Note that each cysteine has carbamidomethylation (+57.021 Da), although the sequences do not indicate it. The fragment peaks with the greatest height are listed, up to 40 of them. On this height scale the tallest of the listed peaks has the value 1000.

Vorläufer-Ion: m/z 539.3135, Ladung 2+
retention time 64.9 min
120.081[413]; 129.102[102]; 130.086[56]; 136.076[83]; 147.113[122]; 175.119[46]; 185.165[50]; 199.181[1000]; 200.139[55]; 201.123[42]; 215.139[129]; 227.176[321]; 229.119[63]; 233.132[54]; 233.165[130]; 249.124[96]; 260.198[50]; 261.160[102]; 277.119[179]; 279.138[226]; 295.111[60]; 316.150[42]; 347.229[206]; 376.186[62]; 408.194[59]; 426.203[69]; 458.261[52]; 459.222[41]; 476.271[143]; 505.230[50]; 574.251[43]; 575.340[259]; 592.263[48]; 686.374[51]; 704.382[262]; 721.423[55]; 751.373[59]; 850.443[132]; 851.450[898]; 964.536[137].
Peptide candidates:
1. LLFEVESLK, 0.99
Modifications: none | Chemical formula: C51H84N10O15 | Calculated monoisotopic mass: 1076.6118 Da | Cleavages seen: 8 of 8 | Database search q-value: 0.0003 | Precursor neutral mass: 1076.612 Da | Order not shown by the fragments: none
Fragment annotation: 199.18 is a2, 851.45 is y7, 120.08 is F immonium, 227.18 is b2, 704.38 is y6, 575.34 is y5, 347.23 is y3, 277.12 is FE internal, 476.27 is y4, 964.54 is y8, 233.17 is LF-CO internal, 147.11 is y1, 261.16 is LF internal, 129.10 is y1-H2O, 249.12 is FE-CO internal, 229.12 is EV internal, 376.19 is FEV internal, 130.09 is y1-NH3, 458.26 is y4-H2O, 686.37 is y6-H2O, 260.20 is y2, 505.23 is FEVE internal, 201.12 is SL internal, 316.15 is VES internal

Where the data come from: The sample was digested using trypsin. Fragmentation: HCD; instrument: Orbitrap Exploris 480.